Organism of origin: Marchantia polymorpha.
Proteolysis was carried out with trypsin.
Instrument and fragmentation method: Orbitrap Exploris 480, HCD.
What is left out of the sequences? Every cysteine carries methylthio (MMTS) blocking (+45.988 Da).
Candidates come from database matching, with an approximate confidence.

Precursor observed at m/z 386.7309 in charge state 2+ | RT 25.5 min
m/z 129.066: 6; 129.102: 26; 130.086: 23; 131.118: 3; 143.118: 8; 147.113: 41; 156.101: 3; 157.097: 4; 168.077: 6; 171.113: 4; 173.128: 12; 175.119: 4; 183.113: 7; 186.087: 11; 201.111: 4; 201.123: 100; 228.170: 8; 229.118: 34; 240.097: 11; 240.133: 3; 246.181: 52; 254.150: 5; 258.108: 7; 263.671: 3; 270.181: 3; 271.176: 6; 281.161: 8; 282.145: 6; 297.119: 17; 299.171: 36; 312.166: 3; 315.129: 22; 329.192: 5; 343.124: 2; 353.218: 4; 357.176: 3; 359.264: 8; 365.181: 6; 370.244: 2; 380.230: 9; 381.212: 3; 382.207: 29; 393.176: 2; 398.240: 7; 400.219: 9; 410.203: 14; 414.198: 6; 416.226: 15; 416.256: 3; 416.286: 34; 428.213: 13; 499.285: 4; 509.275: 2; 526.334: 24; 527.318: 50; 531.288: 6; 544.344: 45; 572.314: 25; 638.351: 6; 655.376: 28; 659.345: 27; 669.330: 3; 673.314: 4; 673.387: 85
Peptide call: VEQGIVK
How sure: very strong, 99%
Also possible: none
Molecular formula: C34H61N9O11
Theoretical neutral mass: 771.4491 Da
Precursor mass error: -2.3 ppm
Matched intensity: 71%
Cleavages seen: 6 of 6
Fragment annotation: 129.102 y1-H2O | 130.086 y1-NH3 | 143.118 int GI-CO | 147.113 y1 | 171.113 int GI | 186.087 int QG | 201.123 a2 | 228.170 y2-H2O | 229.118 b2 | 240.097 int EQ-H2O | 246.181 y2 | 258.108 int EQ | 270.181 int GIV | 297.119 int EQG-H2O | 299.171 int QGI | 315.129 int EQG | 357.176 b3 | 359.264 y3 | 398.240 int QGIV | 414.198 b4 | 416.286 y4 | 428.213 int EQGI | 509.275 b5-H2O | 527.318 y5-NH3 | 544.344 y5 | 655.376 y6-H2O | 673.387 y6